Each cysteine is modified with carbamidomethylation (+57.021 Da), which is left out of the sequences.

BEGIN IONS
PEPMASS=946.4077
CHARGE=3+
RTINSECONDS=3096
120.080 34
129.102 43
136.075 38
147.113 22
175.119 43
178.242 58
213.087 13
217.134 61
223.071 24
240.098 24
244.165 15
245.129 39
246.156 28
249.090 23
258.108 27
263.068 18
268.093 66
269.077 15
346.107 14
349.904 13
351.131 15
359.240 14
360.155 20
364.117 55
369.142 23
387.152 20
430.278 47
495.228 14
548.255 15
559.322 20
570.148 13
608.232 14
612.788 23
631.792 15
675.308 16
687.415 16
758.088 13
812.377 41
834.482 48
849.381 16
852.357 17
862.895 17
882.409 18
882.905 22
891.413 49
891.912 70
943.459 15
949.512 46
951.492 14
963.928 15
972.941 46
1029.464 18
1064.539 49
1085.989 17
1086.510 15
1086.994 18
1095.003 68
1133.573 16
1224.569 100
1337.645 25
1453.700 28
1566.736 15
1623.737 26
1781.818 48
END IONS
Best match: (+42.01)-NETM(+15.99)DPFYGTGNDICDDFKEALAR
Match probability: 0.70
Close rivals: another sequence or form [0.30]
Observed mass: 2836.201 Da
Annotated peaks: 1224.569 = y10; 891.912 = y16++ iso1; 1095.003 = y19++; 268.093 = b2-H2O; 217.134 = int. PF-CO; 364.117 = int. TM(+15.99)D; 1064.539 = y9; 891.413 = y16++; 834.482 = y7; 1781.818 = y16; 430.278 = y4; 972.941 = y17++; 949.512 = y8; 175.119 = y1; 812.377 = y14++; 245.129 = int. PF; 136.075 = Imm-Y; 120.080 = Imm-F; 246.156 = y2; 258.108 = a2; 1623.737 = y14; 1337.645 = y11; 369.142 = b3-H2O; 612.788 = y10++; 249.090 = int. TM(+15.99); 882.905 = y16-NH3++; 387.152 = b3; 360.155 = int. DPF; 559.322 = y5; 882.409 = y16-H2O++; 263.068 = int. M(+15.99)D; 1085.989 = y19-H2O++; 862.895 = y15++; 687.415 = y6; 963.928 = y17-H2O++; 1566.736 = y13; 269.077 = b2-NH3; 359.240 = y3; 346.107 = int. TM(+15.99)D-H2O; 213.087 = int. DP

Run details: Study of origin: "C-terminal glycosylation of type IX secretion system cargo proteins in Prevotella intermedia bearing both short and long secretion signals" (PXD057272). Sample origin: Prevotella intermedia ATCC 25611 = DSM 20706. Sample details: strain: ATCC 25611; medium: brain-heart infusion and tryptic soy broth with hemin, vitamin K and cysteine; time: 24 h growth. The proteins underwent trypsin digestion. Instrument: Orbitrap Fusion Lumos.